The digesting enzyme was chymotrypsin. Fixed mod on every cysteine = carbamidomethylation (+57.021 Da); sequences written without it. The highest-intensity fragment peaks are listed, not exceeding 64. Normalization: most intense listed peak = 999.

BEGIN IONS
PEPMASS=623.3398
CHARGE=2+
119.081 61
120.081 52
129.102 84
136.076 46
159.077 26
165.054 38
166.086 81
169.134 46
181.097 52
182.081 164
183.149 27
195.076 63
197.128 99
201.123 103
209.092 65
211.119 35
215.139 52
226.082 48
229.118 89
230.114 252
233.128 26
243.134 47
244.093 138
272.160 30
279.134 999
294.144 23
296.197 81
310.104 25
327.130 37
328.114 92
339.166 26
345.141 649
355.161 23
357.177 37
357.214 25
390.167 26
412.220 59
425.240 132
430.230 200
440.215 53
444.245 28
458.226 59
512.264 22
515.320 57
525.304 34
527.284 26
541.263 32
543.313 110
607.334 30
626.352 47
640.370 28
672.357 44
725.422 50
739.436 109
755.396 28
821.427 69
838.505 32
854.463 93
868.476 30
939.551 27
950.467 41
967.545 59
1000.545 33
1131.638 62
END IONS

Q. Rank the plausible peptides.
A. {"VSKDIPVVEPY": 0.99}

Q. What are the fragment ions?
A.
  182.081 y(1)+
  279.134 y(2)+
  430.230 b(4)+
  543.313 b(5)+
  272.160 b(5)++
  640.370 b(6)+
  739.436 b(7)+
  838.505 b(8)+
  967.545 b(9)+
  390.167 y(3)-H2O+
  412.220 b(4)-H2O+
  525.304 b(5)-H2O+
  515.320 a(5)+
  939.551 a(9)+
  296.197 PVV internal
  357.214 KDI internal
  425.240 DIPV internal
  444.245 SKDI internal
  136.076 Y immonium

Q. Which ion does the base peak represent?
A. m/z 279.134 is y(2)+: the last 2 residues (PY), charge 1+.

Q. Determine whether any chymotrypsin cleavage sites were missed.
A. None were missed.

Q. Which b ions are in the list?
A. b4, b5, b6, b7, b8 and b9.